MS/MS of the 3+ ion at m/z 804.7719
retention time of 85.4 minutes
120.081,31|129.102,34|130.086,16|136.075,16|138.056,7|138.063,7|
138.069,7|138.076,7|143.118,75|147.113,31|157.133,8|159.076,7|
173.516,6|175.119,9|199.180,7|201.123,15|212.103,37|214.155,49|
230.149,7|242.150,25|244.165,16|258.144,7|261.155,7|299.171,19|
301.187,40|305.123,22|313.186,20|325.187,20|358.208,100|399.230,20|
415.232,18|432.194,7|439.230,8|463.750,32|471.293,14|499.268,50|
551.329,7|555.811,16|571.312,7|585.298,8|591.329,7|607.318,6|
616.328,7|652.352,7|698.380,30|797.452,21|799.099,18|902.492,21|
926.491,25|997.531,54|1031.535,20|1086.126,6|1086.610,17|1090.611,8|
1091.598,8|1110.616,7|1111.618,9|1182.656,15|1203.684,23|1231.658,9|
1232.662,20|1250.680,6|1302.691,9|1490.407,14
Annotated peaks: {"997.531": "b9", "499.268": "b9^2", "129.102": "y1-H2O", "463.750": "b8^2", "120.081": "b2-NH3^2", "147.113": "y1", "698.380": "b6", "926.491": "b8", "902.492": "y8", "797.452": "b7", "1031.535": "y9", "399.230": "b7^2", "799.099": "prec-NH3^3", "130.086": "y1-NH3", "555.811": "b10^2", "1302.691": "y12", "1111.618": "b10 isotope", "1231.658": "y11", "439.230": "b4-NH3", "585.298": "b5", "571.312": "y5-H2O", "1110.616": "b10", "591.329": "b11^2", "616.328": "y11^2", "607.318": "y11-H2O^2", "1250.680": "b12-H2O"}
Top candidate: RVEAELVEALASLEGQKEEAIK (90%)
Chemical formula: C104H178N28O37
Calculated mass: 2411.2908 Da
Explained intensity: 42%
Bonds covered: 10 of 21
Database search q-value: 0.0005

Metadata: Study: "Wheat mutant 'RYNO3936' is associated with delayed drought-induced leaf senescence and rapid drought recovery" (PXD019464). The sample originates from Triticum aestivum. Wheat mutant RYNO3936 and its wild-type parent Tugela DN were subjected to water deficit stress and re-watering. Leaf proteomes were compared over time (day 0, 7, 14, 21) by iTRAQ LC-MS. The sample: material: leaf. Digestion protease: trypsin. The mass spectrometer was Orbitrap Fusion.